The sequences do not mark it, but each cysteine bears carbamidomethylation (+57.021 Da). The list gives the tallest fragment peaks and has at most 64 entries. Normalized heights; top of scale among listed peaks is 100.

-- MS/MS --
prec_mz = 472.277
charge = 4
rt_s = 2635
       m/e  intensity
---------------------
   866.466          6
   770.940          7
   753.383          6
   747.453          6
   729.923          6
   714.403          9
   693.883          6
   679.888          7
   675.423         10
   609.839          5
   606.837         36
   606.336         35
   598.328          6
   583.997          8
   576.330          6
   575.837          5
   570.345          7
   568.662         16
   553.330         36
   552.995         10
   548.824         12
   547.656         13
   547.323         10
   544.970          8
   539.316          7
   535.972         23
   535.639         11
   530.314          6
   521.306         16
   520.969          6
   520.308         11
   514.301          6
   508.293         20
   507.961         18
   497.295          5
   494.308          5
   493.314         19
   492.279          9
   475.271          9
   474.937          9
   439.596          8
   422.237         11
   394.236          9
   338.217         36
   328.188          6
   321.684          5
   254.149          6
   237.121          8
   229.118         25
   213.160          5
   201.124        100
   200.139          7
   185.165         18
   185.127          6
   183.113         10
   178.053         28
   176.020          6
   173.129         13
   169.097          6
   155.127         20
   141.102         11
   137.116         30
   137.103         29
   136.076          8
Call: DLVIER(+10)PR(+10)PDSR(+10)PAVK(+8)
Probability correct: 0.99
Modified residues: a heavy SILAC label on R6, a heavy SILAC label on R8, a heavy SILAC label on R12 and a heavy SILAC label on K16 | Explained intensity: 46% | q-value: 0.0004 | Order taken from the database: D1-L2, I4-E5, P7-P9, S11-A14
Fragment annotation:
- 155.13: y1
- 675.42: y6
- 338.22: y6^2+
- 575.84: y10^2+
- 439.60: y11^3+
- 520.31: y13^3+
- 553.33: y14^3+
- 229.12: b2
- 328.19: b3
- 548.82: b9^2+
- 606.34: b10^2+
- 544.97: b14^3+
- 137.12: y1-H2O
- 714.40: y12-H2O^2+
- 201.12: a2
- 422.24: internal-SR(+10)PA
- 606.84: b10^2+ iso1

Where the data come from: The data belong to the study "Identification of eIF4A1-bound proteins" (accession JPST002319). Taxonomy: Homo sapiens. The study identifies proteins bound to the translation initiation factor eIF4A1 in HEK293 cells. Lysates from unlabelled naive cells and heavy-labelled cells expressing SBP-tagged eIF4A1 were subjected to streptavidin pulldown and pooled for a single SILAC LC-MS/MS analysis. Recorded for this sample: strain: HEK293; material: cells; extract: streptavidin pulldown; silac mix: light naive cells vs heavy SBP-tagged eIF4A1-expressing cells. The proteins had been digested by trypsin. Spectrometer: Q Exactive.